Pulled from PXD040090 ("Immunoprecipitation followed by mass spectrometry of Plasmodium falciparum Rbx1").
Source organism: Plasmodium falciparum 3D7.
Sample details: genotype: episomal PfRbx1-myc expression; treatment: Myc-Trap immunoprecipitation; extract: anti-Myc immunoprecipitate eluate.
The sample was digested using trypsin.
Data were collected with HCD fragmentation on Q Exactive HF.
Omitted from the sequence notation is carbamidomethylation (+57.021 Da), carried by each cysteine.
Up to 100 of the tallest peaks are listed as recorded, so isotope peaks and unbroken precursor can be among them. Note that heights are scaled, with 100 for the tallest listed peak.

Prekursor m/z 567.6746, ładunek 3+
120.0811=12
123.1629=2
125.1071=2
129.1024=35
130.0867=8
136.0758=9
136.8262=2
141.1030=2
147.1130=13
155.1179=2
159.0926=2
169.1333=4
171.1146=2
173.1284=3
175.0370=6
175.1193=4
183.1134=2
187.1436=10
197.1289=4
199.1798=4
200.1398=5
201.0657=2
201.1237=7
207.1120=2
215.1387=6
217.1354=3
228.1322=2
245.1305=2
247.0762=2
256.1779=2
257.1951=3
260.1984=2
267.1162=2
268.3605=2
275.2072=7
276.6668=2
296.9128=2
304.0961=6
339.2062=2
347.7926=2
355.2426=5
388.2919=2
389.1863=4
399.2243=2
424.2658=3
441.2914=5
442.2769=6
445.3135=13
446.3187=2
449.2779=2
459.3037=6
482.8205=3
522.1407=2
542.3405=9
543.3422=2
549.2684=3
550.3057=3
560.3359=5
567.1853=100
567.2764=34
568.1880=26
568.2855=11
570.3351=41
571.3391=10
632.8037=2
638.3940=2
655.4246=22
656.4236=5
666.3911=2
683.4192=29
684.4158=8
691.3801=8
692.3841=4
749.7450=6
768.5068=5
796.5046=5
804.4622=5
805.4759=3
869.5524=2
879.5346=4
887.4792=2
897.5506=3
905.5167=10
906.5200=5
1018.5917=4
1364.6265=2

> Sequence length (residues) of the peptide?
15 residues long.

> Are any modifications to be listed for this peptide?
The answer is no.

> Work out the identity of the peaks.
147.1130 is y1 +K, 275.2072 is y2 +K, 388.2919 is y3 +L, 445.3135 is y4 +G, 560.3359 is y5 +D, 691.3801 is y6 +M, 804.4622 is y7 +L, 905.5167 is y8 +T, 1018.5917 is y9 +L, 256.1779 is b2 +RV, 355.2426 is b3 +V, 442.2769 is b4 +S, 570.3351 is b5 +Q, 683.4192 is b6 +L, 796.5046 is b7 +L, 897.5506 is b8 +T, 449.2779 is b8^2+, 129.1024 is y1-18, 130.0867 is y1-17, 257.1951 is y2-18, 120.0811 is b2-17^2+, 424.2658 is b4-18, 276.6668 is b5-18^2+, 666.3911 is b6-17, 879.5346 is b8-18, 542.3405 is a5, 655.4246 is a6, 768.5068 is a7, 869.5524 is a8, 171.1146 is int GL, 187.1436 is int LT-28, 197.1289 is int LT-18, 215.1387 is int LT, 217.1354 is int LM-28, 245.1305 is int LM, 247.0762 is int MD, 304.0961 is int MDG, 446.3187 is y4 isotope, 543.3422 is a5 isotope, 571.3391 is b5 isotope, 656.4236 is a6 isotope, 692.3841 is y6 isotope, 906.5200 is y8 isotope

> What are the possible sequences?
RVVSQLLTLMDGLKK
Probability correct: 0.99

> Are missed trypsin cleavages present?
The number of missed sites is 2: after R1 and K14.